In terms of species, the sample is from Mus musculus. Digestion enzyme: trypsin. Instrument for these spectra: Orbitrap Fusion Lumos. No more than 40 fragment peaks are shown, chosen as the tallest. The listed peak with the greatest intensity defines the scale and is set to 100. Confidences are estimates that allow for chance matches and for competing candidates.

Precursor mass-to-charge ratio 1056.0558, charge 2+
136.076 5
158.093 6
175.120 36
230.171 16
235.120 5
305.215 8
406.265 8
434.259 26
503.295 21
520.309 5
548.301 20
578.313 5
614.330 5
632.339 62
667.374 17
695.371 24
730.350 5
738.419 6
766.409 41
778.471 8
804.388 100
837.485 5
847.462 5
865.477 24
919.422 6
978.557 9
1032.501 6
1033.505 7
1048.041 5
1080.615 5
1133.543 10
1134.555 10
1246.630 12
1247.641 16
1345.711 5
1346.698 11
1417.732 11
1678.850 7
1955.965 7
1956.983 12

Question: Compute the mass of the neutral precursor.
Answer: That works out to 2110.097 Da: (m/z − 1.00728) × 2.

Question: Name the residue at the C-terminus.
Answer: R = arginine.

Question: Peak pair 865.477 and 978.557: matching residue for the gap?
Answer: Gap 113.080: leucine or isoleucine (L/I), residue mass 113.084.

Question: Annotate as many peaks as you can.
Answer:
ion	m/z
y8	804.388
y6	632.339
b4	766.409
y1	175.120
b1	434.259
b5	865.477
b3	695.371
y5	503.295
b2	548.301
a3	667.374
y12 isotope	1247.641
y12	1246.630
y11 isotope	1134.555
y11	1133.543
b6	978.557
tag ion	305.215
a1	406.265
y10 isotope	1033.505
y9	919.422
y1-NH3	158.093
y10	1032.501
b5-H2O	847.462
y13	1345.711
a5	837.485
a2	520.309
y6-H2O	614.330

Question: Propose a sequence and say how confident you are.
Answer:
* (+304.21)-ENFAVLTIDGDEASAVR | 99%

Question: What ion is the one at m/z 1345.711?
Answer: It is y13 at m/z 1345.711: the last 13 residues (VLTIDGDEASAVR), charge 1+.

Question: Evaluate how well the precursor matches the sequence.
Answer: The expected m/z is 1056.0506, making the error +4.9 ppm.